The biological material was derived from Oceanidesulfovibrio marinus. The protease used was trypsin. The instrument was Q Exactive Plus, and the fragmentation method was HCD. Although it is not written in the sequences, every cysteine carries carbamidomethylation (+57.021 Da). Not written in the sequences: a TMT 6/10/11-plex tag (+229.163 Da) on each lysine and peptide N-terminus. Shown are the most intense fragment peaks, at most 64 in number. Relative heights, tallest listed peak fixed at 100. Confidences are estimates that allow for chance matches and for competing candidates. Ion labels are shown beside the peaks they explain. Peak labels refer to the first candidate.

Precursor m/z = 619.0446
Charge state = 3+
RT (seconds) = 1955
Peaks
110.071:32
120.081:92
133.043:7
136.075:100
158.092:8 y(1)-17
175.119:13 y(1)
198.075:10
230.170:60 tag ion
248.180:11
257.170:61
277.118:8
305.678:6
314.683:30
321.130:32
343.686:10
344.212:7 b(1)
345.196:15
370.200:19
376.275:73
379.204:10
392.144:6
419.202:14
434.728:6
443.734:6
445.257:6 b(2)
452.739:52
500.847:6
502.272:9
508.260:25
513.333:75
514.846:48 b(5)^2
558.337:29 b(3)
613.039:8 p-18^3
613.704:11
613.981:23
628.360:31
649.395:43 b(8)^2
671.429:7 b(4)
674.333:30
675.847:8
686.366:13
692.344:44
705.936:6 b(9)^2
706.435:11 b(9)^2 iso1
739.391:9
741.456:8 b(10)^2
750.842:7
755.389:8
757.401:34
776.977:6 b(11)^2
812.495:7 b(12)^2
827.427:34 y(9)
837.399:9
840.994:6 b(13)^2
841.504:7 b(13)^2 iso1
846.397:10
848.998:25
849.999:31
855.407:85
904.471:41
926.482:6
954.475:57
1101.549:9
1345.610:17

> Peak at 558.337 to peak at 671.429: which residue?
The two peaks differ by 113.092; this matches leucine or isoleucine (L/I), residue mass 113.084.

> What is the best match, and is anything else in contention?
NTLLKPGDLAAAGR, probability 99%

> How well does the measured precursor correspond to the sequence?
A theoretical m/z of 619.0437 puts the error at +1.5 ppm.

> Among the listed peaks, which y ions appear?
y1 and y9.

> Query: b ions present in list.
b1, b2, b3, b4, b5, b8, b9, b10, b11, b12 and b13.

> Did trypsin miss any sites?
No, none.